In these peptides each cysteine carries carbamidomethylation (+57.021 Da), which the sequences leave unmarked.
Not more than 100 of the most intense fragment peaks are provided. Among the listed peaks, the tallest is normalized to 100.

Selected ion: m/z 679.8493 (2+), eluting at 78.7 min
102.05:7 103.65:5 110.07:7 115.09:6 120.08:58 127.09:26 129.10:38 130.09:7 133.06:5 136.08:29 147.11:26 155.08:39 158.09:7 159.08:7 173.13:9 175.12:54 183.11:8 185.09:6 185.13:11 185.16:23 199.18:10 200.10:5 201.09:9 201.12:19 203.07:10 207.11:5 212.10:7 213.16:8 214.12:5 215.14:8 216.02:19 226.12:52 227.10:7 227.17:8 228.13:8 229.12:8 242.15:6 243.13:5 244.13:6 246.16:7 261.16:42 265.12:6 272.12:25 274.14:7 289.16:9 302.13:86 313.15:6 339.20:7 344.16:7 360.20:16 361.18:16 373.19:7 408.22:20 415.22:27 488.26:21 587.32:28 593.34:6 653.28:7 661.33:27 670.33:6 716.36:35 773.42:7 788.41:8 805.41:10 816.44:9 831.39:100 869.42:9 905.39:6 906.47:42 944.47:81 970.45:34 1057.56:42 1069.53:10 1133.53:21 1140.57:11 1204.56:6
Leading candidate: SDVLLDEVQAGGR (99%)
PTMs: none; Elemental formula: C56H95N17O22; Monoisotopic mass: 1357.6838 Da; Bonds covered: 10 of 12; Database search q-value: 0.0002; Residues whose order the peaks leave open: S1-D2
Ions assigned: y1 at 175.12 | y3 at 289.16 | y4 at 360.20 | y5 at 488.26 | y6 at 587.32 | y7 at 716.36 | y8 at 831.39 | y9 at 944.47 | y10 at 1057.56 | b2 at 203.07 | b3 at 302.13 | b4 at 415.22 | y1-17 at 158.09 | a3 at 274.14 | imm(E) at 102.05
Probably mixed in: GPAYTEM[Oxidation]SLFAR, 2+, precursor 679.82. Ions: b2 at 155.08 | b3 at 226.12 | y2 at 246.16 | y5 at 593.34 | y7 at 869.42 | y9 at 1133.53 | y10 at 1204.56

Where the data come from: Protease used: trypsin. Instrument of acquisition: Q Exactive HF.